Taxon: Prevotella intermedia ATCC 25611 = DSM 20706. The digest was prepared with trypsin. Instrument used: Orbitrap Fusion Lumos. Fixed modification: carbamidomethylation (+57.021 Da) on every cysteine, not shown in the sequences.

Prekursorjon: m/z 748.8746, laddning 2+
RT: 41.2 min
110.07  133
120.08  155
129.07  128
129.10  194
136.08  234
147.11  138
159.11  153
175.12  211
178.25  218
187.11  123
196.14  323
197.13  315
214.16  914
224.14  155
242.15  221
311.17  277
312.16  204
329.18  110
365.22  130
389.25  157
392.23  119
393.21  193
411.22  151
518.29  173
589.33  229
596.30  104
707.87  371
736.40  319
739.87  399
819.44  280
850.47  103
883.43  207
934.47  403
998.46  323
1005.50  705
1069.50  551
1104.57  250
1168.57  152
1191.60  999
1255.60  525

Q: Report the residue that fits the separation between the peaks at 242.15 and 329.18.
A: Gap 87.03: serine (S), residue mass 87.03.

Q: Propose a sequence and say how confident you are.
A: QISVADM[+15.9949]FAETIR
How sure: confident

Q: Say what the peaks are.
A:
175.12 y1 +R
389.25 y3 +TI
518.29 y4 +E
589.33 y5 +A
736.40 y6 +F
883.43 y7 +M[+15.9949]
998.46 y8 +D
1069.50 y9 +A
1168.57 y10 +V
1255.60 y11 +S
242.15 b2 +QI
329.18 b3 +S
819.44 y7-64
934.47 y8-64
1005.50 y9-64
1104.57 y10-64
1191.60 y11-64
224.14 b2-18
311.17 b3-18
312.16 b3-17
411.22 b4-17
596.30 b6-18
214.16 a2
739.87 p-18^2
159.11 int SV-28
187.11 int SV
120.08 imm F

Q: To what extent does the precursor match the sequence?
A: We calculate m/z 748.8743, so the error is +0.4 ppm.

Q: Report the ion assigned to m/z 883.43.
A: For m/z 883.43, the assignment is y7: the last 7 residues (MFAETIR), charge 1+.

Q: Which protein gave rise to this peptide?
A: ribose-phosphate diphosphokinase (CTM46_06090, A0A2D3LKB8), residues 286 to 298 (shared; other genes: 3).

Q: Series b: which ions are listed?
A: b2 and b3.